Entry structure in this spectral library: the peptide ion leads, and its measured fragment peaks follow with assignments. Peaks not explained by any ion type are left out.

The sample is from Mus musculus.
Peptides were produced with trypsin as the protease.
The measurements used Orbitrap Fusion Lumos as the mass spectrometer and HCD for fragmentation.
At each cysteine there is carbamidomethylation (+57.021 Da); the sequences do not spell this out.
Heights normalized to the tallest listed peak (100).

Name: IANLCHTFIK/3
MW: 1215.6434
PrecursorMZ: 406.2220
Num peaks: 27
120.080 70 Imm-F
129.102 79 y1-H2O+
130.086 80 y1-NH3+
133.043 10 Imm-C(cam)
147.112 100 y1+
157.133 52 a2+
185.128 21 b2+
260.196 30 y2+
271.176 11 a3+
299.171 18 b3+
381.135 12 int. CHT-H2O
386.182 11 int. HTF
399.143 20 int. CHT
403.205 14 y6++
459.749 19 y7++
499.266 13 int. HTFI
508.312 37 y4+
516.769 15 y8++
525.226 9 int. NLCH
546.215 25 int. CHTF
552.286 14 y9++
627.357 10 y5-H2O+
645.371 42 y5+
787.391 15 y6-H2O+
788.380 13 y6-NH3+
805.402 74 y6+
918.485 26 y7+
Confidence in the match: 99%

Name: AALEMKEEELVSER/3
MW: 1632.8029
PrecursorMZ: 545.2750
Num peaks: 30
143.081 37 b2+
157.133 14 int. AL-CO
158.091 6 y1-NH3+
175.118 31 y1+
185.127 9 int. AL
185.164 7 int. LV-CO
213.161 8 int. LV
215.139 17 int. LE-CO
217.081 9 int. SE
243.133 31 int. LE
256.165 11 b3+
260.143 19 int. MK
304.162 7 y2+
374.167 7 y3-NH3+
385.208 8 b4+
391.194 100 y3+
490.262 88 y4+
559.789 30 y9++
603.349 34 y5+
625.310 37 y10++
680.827 34 y11-H2O++
681.328 38 y11-H2O++ iso1
689.830 15 y11++
732.389 25 y6+
746.373 39 y12++
773.387 8 b7+
861.437 38 y7+
902.425 10 b8+
990.476 60 y8+
1118.571 17 y9+
Confidence in the match: 99%

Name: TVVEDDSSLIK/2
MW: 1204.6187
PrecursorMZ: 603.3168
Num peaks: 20
129.101 21 y1-H2O+
130.085 9 y1-NH3+
147.112 20 y1+
173.128 100 a2+
183.112 3 b2-H2O+
201.122 61 b2+
260.196 6 y2+
300.190 5 b3+
373.280 3 y3+
460.317 2 y4+
547.345 9 y5+
662.372 6 y6+
718.326 2 a7+
728.310 6 b7-H2O+
746.326 3 b7+
777.399 26 y7+
888.438 5 y8-H2O+
906.443 35 y8+
987.498 4 y9-H2O+
1005.510 62 y9+
Confidence in the match: 99%

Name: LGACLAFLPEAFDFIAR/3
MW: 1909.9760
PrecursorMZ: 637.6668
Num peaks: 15
120.080 46 Imm-F
199.107 33 int. PE-CO
227.102 49 int. PE
298.138 15 int. PEA
506.309 42 y4+
533.273 68 y9++
586.301 26 b6+
621.334 58 y5+
705.375 18 a7+
715.368 19 b7-H2O+
733.373 45 b7+
768.405 53 y6+
839.445 100 y7+
968.487 48 y8+
1065.536 90 y9+
Confidence in the match: 99%